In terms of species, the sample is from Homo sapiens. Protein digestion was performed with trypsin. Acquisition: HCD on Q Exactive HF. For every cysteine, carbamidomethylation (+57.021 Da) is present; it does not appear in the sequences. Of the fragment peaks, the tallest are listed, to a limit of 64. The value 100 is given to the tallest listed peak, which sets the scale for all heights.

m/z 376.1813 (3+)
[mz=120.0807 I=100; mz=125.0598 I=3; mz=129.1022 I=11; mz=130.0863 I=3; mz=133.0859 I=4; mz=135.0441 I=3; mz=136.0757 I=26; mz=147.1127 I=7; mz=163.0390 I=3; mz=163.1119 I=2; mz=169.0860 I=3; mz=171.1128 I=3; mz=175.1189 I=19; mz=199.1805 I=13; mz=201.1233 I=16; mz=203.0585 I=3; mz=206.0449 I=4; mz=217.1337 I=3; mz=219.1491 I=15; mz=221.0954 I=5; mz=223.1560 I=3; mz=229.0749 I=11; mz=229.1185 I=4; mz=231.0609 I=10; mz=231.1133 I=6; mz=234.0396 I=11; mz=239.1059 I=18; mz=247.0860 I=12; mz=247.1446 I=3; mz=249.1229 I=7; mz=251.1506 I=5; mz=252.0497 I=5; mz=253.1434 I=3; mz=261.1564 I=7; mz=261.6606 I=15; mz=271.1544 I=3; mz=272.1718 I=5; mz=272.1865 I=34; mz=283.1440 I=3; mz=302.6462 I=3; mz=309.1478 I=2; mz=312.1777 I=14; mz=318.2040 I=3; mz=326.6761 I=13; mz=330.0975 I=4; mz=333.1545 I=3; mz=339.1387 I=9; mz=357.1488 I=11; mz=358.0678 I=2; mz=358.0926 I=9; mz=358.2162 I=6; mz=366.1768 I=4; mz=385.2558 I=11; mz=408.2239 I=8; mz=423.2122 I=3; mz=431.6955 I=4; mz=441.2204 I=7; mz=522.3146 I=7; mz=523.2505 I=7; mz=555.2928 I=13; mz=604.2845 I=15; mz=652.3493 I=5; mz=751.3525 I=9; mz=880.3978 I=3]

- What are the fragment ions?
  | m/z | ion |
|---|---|
| 175.1189 | y1 +R |
| 312.1777 | y2 +H |
| 441.2204 | y3 +E |
| 604.2845 | y4 +Y |
| 302.6462 | y4^2 |
| 751.3525 | y5 +F |
| 880.3978 | y6 +E |
| 247.1446 | b2 +FV |
| 523.2505 | b4 +EF |
| 423.2122 | y3-H2O |
| 431.6955 | y6-H2O^2 |
| 219.1491 | a2 |
| 120.0807 | imm. F |
| 136.0757 | imm. Y |

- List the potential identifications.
  FVEFYEHR
Probability correct: 0.99

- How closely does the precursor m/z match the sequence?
  Since the calculated m/z is 376.1821, the error works out to -2.0 ppm.